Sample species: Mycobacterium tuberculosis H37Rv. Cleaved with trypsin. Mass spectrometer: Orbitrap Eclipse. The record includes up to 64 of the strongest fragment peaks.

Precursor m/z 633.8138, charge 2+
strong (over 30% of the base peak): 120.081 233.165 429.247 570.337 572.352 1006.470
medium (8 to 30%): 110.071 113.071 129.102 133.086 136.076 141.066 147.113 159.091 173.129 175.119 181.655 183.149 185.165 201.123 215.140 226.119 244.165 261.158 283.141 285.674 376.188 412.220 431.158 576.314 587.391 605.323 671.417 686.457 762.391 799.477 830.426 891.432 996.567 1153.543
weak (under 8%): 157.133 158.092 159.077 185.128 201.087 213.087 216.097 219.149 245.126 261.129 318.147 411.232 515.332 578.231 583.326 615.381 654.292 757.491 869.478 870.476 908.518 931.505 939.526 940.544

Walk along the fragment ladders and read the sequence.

At charge 2+, a precursor m/z of 633.8138 gives a neutral mass of 1265.613 Da.

Beginning at water plus a proton (19.018), read the y ions from the C-terminus:
y1 147.113: +128.095 = K
y? 429.247: +282.134 = a gap, left open
y? 576.314: +147.067 = F
y? 762.391: +186.077 = W
y? 891.432: +129.041 = E
y? 1153.543: +262.111 = a gap, perhaps D + F
Last y ion to whole peptide (MH+): 113.08 = L/I

The b ladder begins at 1.007 (a proton) and is read from the N-terminus:
b2 261.158: +260.151 = a gap, perhaps F + L/I
b3 376.188: +115.030 = D
b? 1006.470: +630.282 = a gap, left open
From the end of the b ladder to the whole peptide (MH+, less water): 242.14 = a gap, perhaps E + L/I, or K + N

From b 261.158, y 1153.543 and the neutral mass: 147.07 = F
From b 1006.470, y 429.247 and the neutral mass: 168.09 = a gap, perhaps A + P
From b 1006.470, y 147.113 and the neutral mass: 114.04 = N

From these steps alone: LFDEWF[168.09 Da]NK. Each L may be isoleucine.

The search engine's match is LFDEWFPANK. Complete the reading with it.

168.09 Da is PA, whose residues add up to 168.090.
The whole peptide comes to 1265.608 Da, against 1265.613 measured.

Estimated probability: 99%
Peak assignments: 147.11 [y1]; 429.25 [y4]; 576.31 [y5]; 762.39 [y6]; 891.43 [y7]; 1153.54 [y9]; 261.16 [b2]; 376.19 [b3]; 1006.47 [b8]; 129.10 [y1-H2O]; 412.22 [y4-NH3]; 233.17 [a2]; 283.14 [int. PAN]; 431.16 [int. DEW]; 120.08 [imm(F)]; 159.09 [imm(W)]
Probably mixed in: LADGTVVITGATGAVGGVLAR, charge 3, m/z 633.36; its peaks: 175.12 [y1]; 185.13 [b2]; 515.33 [y5]; 572.35 [y6]; 671.42 [y7]; 799.48 [y9]